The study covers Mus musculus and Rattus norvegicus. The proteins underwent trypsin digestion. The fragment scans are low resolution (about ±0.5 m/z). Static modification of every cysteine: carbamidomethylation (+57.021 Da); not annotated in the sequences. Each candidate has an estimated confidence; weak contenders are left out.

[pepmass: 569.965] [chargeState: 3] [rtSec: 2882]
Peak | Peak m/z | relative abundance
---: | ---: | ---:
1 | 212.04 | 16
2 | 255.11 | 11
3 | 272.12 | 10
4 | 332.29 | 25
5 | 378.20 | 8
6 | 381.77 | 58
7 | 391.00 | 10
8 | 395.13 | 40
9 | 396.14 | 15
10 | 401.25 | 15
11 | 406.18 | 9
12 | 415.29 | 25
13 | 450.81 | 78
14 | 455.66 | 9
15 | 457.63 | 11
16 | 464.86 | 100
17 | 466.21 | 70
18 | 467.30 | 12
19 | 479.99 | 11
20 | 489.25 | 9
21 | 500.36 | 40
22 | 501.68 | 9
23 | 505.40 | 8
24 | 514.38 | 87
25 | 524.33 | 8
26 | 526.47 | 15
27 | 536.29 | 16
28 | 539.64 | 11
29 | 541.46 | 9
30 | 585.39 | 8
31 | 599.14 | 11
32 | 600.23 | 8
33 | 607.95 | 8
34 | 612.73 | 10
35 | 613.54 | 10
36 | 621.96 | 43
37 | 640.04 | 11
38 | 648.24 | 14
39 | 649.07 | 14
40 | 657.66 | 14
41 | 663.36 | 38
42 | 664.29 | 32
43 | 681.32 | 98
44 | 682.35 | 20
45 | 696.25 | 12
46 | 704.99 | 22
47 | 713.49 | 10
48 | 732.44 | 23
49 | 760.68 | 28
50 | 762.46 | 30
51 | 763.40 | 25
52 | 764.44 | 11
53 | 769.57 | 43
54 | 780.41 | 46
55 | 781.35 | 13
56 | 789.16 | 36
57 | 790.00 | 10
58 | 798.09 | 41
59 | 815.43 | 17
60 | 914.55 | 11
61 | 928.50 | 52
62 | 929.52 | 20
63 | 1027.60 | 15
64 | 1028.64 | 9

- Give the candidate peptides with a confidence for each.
  LGEERFPVVNTAYGR
Posterior probability: 99%

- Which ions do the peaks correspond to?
  y3 395.13, y4 466.21, y6 681.32, y7 780.41, y7(2+) 391.00, y9(2+) 489.25, y12(2+) 704.99, y13(2+) 769.57, y14(2+) 798.09, b5 585.39, b6 732.44, b7(2+) 415.29, b8 928.50, b8(2+) 464.86, b9 1027.60, b9(2+) 514.38, b11(2+) 621.96, b12(2+) 657.66, y3-NH3 378.20, y6-H2O 663.36, b7-H2O(2+) 406.18, b9-H2O(2+) 505.40, a3 272.12, a4 401.25, y3+i 396.14, y4+i 467.30, y6+i 682.35, y7+i 781.35, b8+i 929.52, b9+i 1028.64